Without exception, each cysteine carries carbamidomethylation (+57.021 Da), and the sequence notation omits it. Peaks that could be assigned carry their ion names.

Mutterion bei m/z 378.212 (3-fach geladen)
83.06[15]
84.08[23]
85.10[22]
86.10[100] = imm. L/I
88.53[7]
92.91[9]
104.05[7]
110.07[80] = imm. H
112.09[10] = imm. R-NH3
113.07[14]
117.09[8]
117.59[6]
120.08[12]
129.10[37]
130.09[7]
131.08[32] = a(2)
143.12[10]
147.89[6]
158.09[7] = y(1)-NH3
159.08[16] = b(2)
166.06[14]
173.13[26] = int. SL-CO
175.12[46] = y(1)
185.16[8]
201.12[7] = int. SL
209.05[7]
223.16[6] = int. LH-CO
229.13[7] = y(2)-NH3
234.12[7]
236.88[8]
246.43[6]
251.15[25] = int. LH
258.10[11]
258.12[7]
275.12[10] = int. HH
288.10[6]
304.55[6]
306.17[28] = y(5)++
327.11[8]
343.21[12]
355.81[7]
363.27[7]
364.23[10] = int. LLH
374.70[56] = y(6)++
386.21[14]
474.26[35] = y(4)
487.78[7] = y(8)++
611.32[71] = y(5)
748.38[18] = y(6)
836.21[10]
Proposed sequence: ASLLHHEVAR [99%]
Chemical formula: C49H81N17O14
Monoisotopic mass: 1131.6149 Da
Matched intensity: 65%
Bonds covered: 5 of 9
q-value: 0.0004
Source protein: Putative Esterase, beta-lactamase family (NITMOv2_0634, A0A0K2G814)
Organism: Nitrospira moscoviensis
Observed mass: 1131.614 Da

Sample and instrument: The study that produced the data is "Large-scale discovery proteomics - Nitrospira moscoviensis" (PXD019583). Organism(s): Nitrospira moscoviensis. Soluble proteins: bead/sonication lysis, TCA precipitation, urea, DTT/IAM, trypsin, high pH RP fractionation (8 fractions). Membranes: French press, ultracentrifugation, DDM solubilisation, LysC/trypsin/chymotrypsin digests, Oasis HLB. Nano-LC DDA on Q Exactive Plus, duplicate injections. Conditions of this sample: run type: fraction series; strain: M-1; genome: NZ_CP011801.1; material: cells; medium: NOB mineral salts medium with nitrite; setting: membrane bioreactor, steady state; extract: soluble protein fraction, high pH reversed-phase fractionated; fraction: high pH fraction 3. Proteolysis was carried out with trypsin.